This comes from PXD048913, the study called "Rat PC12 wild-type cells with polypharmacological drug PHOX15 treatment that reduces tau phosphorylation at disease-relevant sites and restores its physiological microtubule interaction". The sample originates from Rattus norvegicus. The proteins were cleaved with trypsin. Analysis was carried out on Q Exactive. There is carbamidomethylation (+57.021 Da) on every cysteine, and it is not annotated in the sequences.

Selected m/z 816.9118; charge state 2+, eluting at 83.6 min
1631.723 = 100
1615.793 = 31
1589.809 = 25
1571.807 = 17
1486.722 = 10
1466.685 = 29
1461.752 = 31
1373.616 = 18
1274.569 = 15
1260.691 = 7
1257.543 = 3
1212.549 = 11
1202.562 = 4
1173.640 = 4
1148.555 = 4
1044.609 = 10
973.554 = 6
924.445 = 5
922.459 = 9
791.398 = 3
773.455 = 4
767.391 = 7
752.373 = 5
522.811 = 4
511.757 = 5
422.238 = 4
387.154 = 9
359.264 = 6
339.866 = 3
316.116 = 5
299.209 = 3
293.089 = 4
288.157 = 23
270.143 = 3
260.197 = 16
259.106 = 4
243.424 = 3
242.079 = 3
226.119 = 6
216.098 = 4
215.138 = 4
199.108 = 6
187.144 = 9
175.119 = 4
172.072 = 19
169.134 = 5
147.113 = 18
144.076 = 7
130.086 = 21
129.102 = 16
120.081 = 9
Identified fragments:
147.113,y1
260.197,y2
359.264,y3
773.455,y6
973.554,y8
1044.609,y9
522.811,y9(2+)
1173.640,y10
1260.691,y11
1461.752,y13
172.072,b1
259.106,b2
1274.569,b11
1373.616,b12
1486.722,b13
129.102,y1-H2O
130.086,y1-NH3
242.079,b2-NH3
1257.543,b11-NH3
144.076,a1
Likeliest peptide: [+43.0058]-QSNSEASLREEVLK
Assignment confidence: highly likely
Chemical formula: C66H113N21O27
Calculated monoisotopic mass: 1631.8115 Da
Backbone bonds with an ion: 10 of 13
Source protein: Programmed cell death 6-interacting protein (Pdcd6ip, Q9QZA2)
Protein positions: 646-659
Observed mass: 1631.809 Da